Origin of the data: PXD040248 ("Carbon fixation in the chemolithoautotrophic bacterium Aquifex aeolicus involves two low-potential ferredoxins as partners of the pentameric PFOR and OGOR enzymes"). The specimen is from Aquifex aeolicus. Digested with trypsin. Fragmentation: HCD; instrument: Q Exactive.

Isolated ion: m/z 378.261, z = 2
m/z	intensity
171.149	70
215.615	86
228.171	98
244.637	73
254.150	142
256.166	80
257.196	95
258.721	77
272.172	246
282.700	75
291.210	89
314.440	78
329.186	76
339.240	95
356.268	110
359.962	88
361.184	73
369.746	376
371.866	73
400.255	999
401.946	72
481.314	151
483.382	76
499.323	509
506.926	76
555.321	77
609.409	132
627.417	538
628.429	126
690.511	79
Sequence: KKVPGVK - almost certain, 98%
Molecular formula: C35H66N10O8 | Calculated mass: 754.5065 Da | Backbone bonds with an ion: 4 of 6 | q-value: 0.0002 | Order not fixed by the main ion series: P4-V6
Ions assigned: 228.171 = y2-H2O, 254.150 = int VPG, 257.196 = b2, 339.240 = b3-NH3, 356.268 = b3, 369.746 = parent-NH3 2+, 400.255 = y4, 499.323 = y5, 609.409 = b6, 627.417 = y6